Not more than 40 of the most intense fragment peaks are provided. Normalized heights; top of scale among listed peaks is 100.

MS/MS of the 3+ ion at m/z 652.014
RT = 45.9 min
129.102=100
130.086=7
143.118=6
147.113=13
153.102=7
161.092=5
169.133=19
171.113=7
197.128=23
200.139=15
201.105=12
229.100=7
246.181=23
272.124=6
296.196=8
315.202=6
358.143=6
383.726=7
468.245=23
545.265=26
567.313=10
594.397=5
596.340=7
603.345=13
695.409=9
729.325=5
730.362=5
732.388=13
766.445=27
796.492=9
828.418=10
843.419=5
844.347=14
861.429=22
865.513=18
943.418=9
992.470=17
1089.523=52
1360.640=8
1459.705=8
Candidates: {"VAKPVVGDVPMEEGGKDVK": 0.99}
Formula: C85H144N22O28S; Calculated mass: 1953.0241 Da; Share of listed intensity explained: 89%; Cleavages seen: 12 of 18; Neutral mass: 1953.020 Da; Order taken from the database: V1-A2, P4-V5, G7-D8, G14-D17
Marked peaks: 129.102 -> y1-H2O; 130.086 -> y1-NH3; 143.118 -> a2; 147.113 -> y1; 153.102 -> b2-H2O; 169.133 -> internal PV-CO; 171.113 -> b2; 197.128 -> internal PV; 200.139 -> internal AK; 201.105 -> internal PM-CO; 229.100 -> internal PM; 246.181 -> y2; 272.124 -> internal VGD; 296.196 -> internal PVV; 358.143 -> internal PME; 383.726 -> b8++; 468.245 -> internal PVVGD; 545.265 -> y10++; 567.313 -> internal PVVGDV; 594.397 -> b6; 603.345 -> y6; 730.362 -> y14++; 732.388 -> y7; 766.445 -> b8; 828.418 -> y16++; 843.419 -> y8-H2O; 861.429 -> y8; 865.513 -> b9; 992.470 -> y9; 1089.523 -> y10; 1360.640 -> y13; 1459.705 -> y14

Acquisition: In terms of species, the sample is from Marchantia polymorpha. Proteins were cut into peptides with trypsin. MS2 spectra: HCD, acquired on Orbitrap Exploris 480.